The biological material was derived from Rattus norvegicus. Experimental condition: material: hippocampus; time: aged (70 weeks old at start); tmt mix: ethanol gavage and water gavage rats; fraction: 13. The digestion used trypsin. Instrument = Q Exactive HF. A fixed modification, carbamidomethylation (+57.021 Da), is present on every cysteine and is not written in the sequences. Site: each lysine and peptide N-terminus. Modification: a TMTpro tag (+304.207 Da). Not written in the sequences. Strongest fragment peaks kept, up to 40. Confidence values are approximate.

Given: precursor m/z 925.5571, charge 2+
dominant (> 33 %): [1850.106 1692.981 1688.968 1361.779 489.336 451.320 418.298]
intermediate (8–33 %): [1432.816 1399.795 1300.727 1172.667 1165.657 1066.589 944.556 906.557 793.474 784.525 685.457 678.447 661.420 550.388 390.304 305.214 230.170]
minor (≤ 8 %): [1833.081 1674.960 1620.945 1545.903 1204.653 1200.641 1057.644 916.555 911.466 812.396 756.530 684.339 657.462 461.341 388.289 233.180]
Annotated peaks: y1 (451.320); y2 (550.388); y3 (678.447); y4 (793.474); y5 (906.557); y6 (1066.589); y7 (1165.657); y9 (1361.779); y10 (1432.816); b1 (418.298); b2 (489.336); b4 (685.457); b5 (784.525); b6 (944.556); b7 (1057.644); b8 (1172.667); b9 (1300.727); b10 (1399.795); y3-17 (661.420); a1 (390.304); a2 (461.341); a4 (657.462); a5 (756.530); precursor-18(2+) (916.555); precursor (1850.106); PVVCID internal (684.339); tag ion (305.214)
Candidates:
1. LAPVVCIDQVK, 99%
Modified residues: only the fixed ones
Chemical formula: C71[13C]14H146N16[15N]4O22S
Calculated monoisotopic mass: 1849.0992 Da
Mass error: +0.2 ppm
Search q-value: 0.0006
Protein's organism: Rattus norvegicus
Observed mass: 1849.100 Da
Order not fixed by the main ion series: P3-V4